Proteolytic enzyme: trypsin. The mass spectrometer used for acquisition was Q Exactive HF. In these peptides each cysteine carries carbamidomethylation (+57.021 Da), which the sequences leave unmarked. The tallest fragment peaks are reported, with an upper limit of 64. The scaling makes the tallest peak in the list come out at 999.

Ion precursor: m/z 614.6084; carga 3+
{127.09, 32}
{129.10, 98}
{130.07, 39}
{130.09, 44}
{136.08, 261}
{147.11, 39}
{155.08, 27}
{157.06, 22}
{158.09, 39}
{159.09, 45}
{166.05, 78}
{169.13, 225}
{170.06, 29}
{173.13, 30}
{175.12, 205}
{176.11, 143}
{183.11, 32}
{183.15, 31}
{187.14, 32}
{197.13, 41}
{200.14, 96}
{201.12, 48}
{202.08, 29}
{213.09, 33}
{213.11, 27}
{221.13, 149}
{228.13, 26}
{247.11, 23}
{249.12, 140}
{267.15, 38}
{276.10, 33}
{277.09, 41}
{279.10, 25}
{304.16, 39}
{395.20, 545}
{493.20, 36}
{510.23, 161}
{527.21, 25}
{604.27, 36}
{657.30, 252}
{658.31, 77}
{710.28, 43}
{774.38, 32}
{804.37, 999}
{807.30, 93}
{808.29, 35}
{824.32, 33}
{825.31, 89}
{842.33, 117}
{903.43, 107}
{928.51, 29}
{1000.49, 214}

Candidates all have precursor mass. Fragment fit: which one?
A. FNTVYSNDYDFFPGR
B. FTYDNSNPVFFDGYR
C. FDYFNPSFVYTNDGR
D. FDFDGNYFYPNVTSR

B: FTYDNSNPVFFDGYR. Count of matched b and y ions: 1 for A, 11 for B, 1 for C and 1 for D.

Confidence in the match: 0.99
Ion assignments: 804.37: y6 | 395.20: y3 | 136.08: immonium Y | 657.30: y5 | 169.13: internal PV-CO | 1000.49: y8 | 175.12: y1 | 510.23: y4 | 221.13: a2 | 249.12: b2 | 842.33: b7 | 903.43: y7 | 825.31: b7-NH3 | 658.31: y11^2 | 710.28: b6-H2O | 197.13: internal PV | 158.09: y1-NH3 | 493.20: y4-NH3 | 824.32: b7-H2O | 202.08: internal NS | 279.10: internal YD | 527.21: b4 | 247.11: y4-NH3^2